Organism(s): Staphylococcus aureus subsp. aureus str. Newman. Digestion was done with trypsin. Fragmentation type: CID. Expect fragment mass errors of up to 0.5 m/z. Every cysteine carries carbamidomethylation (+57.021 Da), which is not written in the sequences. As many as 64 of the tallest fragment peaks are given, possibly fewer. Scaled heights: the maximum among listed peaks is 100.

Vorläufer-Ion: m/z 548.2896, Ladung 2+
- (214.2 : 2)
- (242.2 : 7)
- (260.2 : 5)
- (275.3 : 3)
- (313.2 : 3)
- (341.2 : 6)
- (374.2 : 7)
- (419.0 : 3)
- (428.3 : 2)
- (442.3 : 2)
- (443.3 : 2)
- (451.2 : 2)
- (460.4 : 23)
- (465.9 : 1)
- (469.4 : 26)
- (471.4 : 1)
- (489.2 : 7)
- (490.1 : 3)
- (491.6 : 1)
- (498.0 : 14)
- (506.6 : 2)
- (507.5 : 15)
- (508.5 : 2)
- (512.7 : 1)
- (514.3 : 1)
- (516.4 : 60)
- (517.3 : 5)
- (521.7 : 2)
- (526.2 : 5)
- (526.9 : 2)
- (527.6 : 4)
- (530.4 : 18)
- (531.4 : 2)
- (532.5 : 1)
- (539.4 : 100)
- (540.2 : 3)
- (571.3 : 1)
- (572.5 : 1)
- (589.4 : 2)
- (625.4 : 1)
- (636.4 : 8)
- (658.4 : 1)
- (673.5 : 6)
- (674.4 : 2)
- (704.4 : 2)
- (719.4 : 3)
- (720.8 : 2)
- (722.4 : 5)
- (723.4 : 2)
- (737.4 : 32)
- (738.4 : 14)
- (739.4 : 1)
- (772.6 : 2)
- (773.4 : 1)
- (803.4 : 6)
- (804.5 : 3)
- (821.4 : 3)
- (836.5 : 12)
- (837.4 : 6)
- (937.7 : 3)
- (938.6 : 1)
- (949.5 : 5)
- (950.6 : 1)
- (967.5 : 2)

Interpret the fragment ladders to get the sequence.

In neutral form, the 2+ precursor at m/z 548.2896 has a mass of 1094.565 Da.

Starting from water plus a proton (19.018), the y series reads from the C-terminus:
y2 275.3: +256.3 = a gap consistent with K/Q + K/Q
y3 374.2: +98.9 = V
y5 636.4: +262.2 = possibly D + F, or D + M(+15.99), or M + M, or V + Y (order not shown)
y6 737.4: +101.0 = T
y7 836.5: +99.1 = V
y8 937.7: +101.2 = T
Step from the final y ion to the whole peptide (MH+): 157.9 = possibly A + S, or G + T (order not shown)

b series | from N-terminus | start H+ (1.007):
b? 260.2: +259.2 = possibly C(+57.02) + V, or K/Q + M (order not shown)
b? 460.4: +200.2 = possibly A + E, or L/I + S, or T + V (order not shown)
b? 722.4: +262.0 = possibly D + F, or D + M(+15.99), or M + M, or V + Y (order not shown)
b? 821.4: +99.0 = V
b? 949.5: +128.1 = K/Q
Delta mass, final b ion to full peptide (MH+ minus water): 128.1 = K/Q

These singly charged ions give only part of the sequence: [157.9]TVT[262.0]V(K/Q)(K/Q).

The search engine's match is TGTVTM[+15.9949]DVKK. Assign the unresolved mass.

TG weighs 158.069, for the gap of 157.9.
M[+15.9949]D weighs 262.062, for the gap of 262.0.
The whole peptide comes to 1094.564 Da, against 1094.565 measured.

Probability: 0.99
Fragment assignments: 539.4 = prec-H2O^2, 737.4 = y6, 469.4 = y8^2, 460.4 = b5, 498.0 = y9^2, 738.4 = y6+i, 836.5 = y7, 636.4 = y5, 374.2 = y3, 242.2 = b3-H2O, 341.2 = b4-H2O, 837.4 = y7+i, 803.4 = b8-H2O, 949.5 = b9, 722.4 = b7, 260.2 = b3, 821.4 = b8, 419.0 = y7^2, 804.5 = b8-H2O+i, 937.7 = y8, 719.4 = y6-H2O, 275.3 = y2, 704.4 = b7-H2O, 723.4 = b7+i, 950.6 = b9+i, 938.6 = y8+i